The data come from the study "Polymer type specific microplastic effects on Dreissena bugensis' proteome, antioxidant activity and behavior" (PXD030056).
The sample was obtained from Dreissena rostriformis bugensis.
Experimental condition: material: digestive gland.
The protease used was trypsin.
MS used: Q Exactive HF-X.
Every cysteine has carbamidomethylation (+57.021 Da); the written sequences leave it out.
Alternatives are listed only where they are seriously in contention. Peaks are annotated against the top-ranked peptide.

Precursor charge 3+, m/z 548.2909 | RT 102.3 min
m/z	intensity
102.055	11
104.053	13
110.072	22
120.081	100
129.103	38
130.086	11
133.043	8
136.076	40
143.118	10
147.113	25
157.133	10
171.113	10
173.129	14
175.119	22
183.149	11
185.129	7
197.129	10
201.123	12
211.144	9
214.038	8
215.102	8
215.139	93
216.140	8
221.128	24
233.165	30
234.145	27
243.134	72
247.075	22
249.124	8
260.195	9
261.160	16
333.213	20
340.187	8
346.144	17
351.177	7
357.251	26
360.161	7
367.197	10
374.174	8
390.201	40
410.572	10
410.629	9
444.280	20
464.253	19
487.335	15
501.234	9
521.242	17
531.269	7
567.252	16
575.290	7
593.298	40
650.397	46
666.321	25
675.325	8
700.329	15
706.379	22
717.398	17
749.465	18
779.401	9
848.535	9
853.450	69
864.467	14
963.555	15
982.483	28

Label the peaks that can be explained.
147.113: y1 +K, 260.195: y2 +L, 357.251: y3 +P, 444.280: y4 +S, 717.398: y6 +CL, 864.467: y7 +F, 351.177: b3 +NVH, 567.252: b5 +SE, 666.321: b6 +V, 779.401: b7 +L, 390.201: b7++, 129.103: y1-H2O, 130.086: y1-NH3, 706.379: y12-H2O++, 102.055: E immonium, 110.072: H immonium, 120.081: F immonium, 133.043: C(cam) immonium

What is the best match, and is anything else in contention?
NVHSEVLFCLSPLK
Probability correct: 99%
Alternative assignments: none found

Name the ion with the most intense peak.
mz=120.081; ion=F immonium; description=the immonium ion of phenylalanine